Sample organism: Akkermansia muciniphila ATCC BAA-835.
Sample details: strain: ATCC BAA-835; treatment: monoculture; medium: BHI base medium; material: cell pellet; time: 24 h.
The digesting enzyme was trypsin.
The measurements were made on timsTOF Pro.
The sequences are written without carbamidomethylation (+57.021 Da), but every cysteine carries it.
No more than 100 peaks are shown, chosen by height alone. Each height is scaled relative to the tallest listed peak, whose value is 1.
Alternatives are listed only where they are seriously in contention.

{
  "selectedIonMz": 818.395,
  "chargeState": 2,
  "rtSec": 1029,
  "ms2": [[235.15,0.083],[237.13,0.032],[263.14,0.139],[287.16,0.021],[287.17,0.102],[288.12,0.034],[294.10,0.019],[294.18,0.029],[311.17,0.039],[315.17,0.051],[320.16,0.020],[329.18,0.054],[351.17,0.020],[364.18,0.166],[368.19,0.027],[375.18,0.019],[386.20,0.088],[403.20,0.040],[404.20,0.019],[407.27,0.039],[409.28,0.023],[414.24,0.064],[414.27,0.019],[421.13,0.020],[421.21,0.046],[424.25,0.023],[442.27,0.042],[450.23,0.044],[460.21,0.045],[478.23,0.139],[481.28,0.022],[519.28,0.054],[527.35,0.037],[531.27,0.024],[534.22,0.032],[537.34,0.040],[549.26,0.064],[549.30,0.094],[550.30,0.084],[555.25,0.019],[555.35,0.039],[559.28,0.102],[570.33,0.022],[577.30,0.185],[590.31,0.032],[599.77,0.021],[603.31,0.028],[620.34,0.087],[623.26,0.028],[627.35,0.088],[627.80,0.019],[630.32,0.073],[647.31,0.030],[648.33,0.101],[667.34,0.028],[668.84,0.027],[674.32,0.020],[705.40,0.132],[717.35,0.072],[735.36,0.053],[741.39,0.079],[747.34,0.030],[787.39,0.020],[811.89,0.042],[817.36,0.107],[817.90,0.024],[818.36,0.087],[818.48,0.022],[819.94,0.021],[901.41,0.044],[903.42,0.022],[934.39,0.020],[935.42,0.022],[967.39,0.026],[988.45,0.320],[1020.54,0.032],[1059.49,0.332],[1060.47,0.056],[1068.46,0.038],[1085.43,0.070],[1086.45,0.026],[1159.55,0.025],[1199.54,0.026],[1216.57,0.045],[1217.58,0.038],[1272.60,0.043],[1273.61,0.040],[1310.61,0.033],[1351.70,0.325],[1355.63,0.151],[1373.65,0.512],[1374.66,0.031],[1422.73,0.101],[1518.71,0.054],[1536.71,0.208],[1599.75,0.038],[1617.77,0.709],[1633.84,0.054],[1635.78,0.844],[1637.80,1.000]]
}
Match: VYTGGVASCNGYLFK
Assignment confidence: confident, 99%
Formula: C74H110N18O22S
Theoretical neutral mass: 1634.7763 Da
Matched intensity: 49%
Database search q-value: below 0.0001
Protein: Beta-lactamase domain protein (Amuc_2026, B2UP65)
Species: Akkermansia muciniphila
Precursor neutral mass: 1634.775 Da
Interpreted peaks: precursor (1635.78); y13 (1373.65); y9 (1059.49); y8 (988.45); y14 (1536.71); b6 (577.30); b3 (364.18); y13-H2O (1355.63); b2 (263.14); b5 (478.23); b6-H2O (559.28); b7 (648.33); a6 (549.30); y5 (627.35); a7 (620.34); a2 (235.15); y6 (741.39); b7-H2O (630.32); b8-H2O (717.35); y14-H2O (1518.71); b8 (735.36); b4 (421.21); b5-H2O (460.21); a5 (450.23); y7 (901.41); y12 (1272.60); b4-H2O (403.20); y12+i (1273.61); y3 (407.27); y13+i (1374.66); y2 (294.18); y4 (570.33); y11-NH3^2 (599.77); b4-H2O+i (404.20); y12-H2O^2 (627.80)